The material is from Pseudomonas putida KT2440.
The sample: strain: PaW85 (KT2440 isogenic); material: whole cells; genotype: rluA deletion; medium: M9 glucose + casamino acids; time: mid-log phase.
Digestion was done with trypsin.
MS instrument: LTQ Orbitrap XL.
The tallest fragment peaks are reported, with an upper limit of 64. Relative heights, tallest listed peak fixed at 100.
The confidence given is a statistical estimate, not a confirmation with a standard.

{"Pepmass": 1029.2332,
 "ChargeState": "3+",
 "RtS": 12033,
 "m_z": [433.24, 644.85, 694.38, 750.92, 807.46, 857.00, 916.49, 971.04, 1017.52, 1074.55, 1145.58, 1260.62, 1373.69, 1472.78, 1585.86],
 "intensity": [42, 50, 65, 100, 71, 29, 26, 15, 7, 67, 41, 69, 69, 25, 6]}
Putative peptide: VIGKLDVEAPHEVLLVLDAGTGQNAISQAK
Confidence in the match: good, 90%
Calculated mass: 3084.6819 Da | Matched intensity: 100% | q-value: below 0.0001
Annotated peaks:
433.24  y4
644.85  b12++
694.38  b13++
750.92  b14++
807.46  b15++
857.00  b16++
916.49  y9
971.04  b18++
1017.52  y10
1074.55  y11
1145.58  y12
1260.62  y13
1373.69  y14
1472.78  y15
1585.86  y16